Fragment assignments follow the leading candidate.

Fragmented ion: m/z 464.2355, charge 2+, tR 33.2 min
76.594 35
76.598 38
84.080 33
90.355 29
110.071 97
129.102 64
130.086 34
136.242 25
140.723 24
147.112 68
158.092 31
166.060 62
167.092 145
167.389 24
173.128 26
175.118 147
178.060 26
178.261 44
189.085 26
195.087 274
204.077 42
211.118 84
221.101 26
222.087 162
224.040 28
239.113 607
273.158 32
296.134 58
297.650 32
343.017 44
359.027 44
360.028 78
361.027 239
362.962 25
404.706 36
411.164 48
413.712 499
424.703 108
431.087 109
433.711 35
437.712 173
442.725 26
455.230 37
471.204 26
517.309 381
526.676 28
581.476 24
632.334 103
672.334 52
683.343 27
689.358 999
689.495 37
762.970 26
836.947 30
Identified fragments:
175.118,y1 +R
517.309,y5
632.334,y6 +N(+0.98)
689.358,y7 +G
413.712,y8^2+ +H
239.113,b2 +TH
296.134,b3 +G
411.164,b4 +N(+0.98)
158.092,y1-NH3
672.334,y7-NH3
404.706,y8-H2O^2+
221.101,b2-H2O
211.118,a2
455.230,precursor-H2O^2+
167.092,int. HG-CO
195.087,int. HG
110.071,Imm-H
Putative peptide: THGN(+0.98)SGVVR (99%)
Modifications: deamidation on N4
Molecular formula: C37H62N14O14
Intensity explained: 65%
Bond coverage: 5 of 8
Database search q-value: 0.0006
Observed mass: 926.456 Da

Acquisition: Sample details: organism: Saccharomyces cerevisiae. Digestion: trypsin. The spectra were recorded with HCD fragmentation.